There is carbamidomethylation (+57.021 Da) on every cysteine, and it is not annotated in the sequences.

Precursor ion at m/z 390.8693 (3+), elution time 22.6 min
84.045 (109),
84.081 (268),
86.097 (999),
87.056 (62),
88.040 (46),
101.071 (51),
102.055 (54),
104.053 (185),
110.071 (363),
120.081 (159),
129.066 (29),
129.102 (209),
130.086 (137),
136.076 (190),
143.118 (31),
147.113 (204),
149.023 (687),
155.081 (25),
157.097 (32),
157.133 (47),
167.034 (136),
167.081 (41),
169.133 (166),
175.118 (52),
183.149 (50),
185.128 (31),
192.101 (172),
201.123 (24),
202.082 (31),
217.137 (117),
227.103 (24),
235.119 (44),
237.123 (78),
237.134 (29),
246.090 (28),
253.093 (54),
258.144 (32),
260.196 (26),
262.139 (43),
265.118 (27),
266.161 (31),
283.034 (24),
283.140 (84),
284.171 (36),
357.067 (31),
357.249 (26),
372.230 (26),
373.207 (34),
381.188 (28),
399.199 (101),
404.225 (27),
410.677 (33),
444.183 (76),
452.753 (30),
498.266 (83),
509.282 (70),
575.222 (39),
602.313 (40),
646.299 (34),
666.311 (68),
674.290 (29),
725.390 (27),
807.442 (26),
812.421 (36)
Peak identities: 147.113 [y1+ +K], 262.139 [y2+ +D], 399.199 [y3+ +H], 498.266 [y4+ +V], 725.390 [y7+ +GGI], 812.421 [y8+ +S], 129.102 [y1-H2O+], 130.086 [y1-NH3+], 381.188 [y3-H2O+], 217.137 [a2+], 202.082 [int(SGG)], 84.081 [imm K-NH3], 86.097 [imm L/I], 87.056 [imm N], 88.040 [imm D], 104.053 [imm M], 110.071 [imm H]
Best hit: IMNSGGIVHDK - very high
Molecular formula: C49H83N15O16S
Mass error: -0.2 ppm
Share of listed intensity explained: 48%
Bond coverage: 6 of 10
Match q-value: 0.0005
Measured neutral mass: 1169.586 Da

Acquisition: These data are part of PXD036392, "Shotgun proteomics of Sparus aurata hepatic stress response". Biological source: Sparus aurata. Proteins were digested with trypsin. Measurements were performed with Q Exactive as the instrument.